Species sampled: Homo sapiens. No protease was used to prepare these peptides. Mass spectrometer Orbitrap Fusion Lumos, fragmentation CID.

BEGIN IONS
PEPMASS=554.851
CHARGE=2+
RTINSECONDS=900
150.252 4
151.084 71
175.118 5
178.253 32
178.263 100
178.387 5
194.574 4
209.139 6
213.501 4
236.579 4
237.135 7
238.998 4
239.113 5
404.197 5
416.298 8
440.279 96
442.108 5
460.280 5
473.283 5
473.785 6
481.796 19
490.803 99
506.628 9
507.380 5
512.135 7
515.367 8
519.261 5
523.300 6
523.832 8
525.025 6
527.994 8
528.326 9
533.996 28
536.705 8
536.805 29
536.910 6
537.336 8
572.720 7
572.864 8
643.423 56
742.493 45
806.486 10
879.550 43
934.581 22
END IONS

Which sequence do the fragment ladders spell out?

The precursor m/z of 554.851 at charge 2+ translates to a neutral mass of 1107.687 Da.

Beginning at water plus a proton (19.018), read the y ions from the C-terminus:
y1 175.118: +156.100 = R
y3 416.298: +241.180 = a gap, perhaps K + L/I
y4 515.367: +99.069 = V
y5 643.423: +128.056 = Q
y6 742.493: +99.070 = V
y7 879.550: +137.057 = H
Spacing between the final y ion and MH+: 229.14 = a gap, perhaps K + T

b ladder from the N-terminus, baseline proton = 1.007:
b 806.486: +805.479 = a stretch that the mass alone does not identify
b 934.581: +128.095 = K
The whole peptide (MH+ - H2O) lies 156.10 above the last b ion, matching R

From b 806.486, y 416.298 and the neutral mass: 113.08 = L/I

That gives [229.14 Da]HVQVLKR; these steps do not settle the rest. Each L may be isoleucine.

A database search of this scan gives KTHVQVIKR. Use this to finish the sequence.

229.14 Da is KT, whose residues add up to 229.143.
Calculated mass 1107.688 Da; observed 1107.687 Da.

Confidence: 99%
Fragment ions:
y1	175.118
y3	416.298
y4	515.367
y5	643.423
y6	742.493
y7	879.550
y7(2+)	440.279
y8(2+)	490.803
b7	806.486
b8	934.581
y8-18(2+)	481.796
internal HV-28	209.139
internal HV	237.135
internal TH	239.113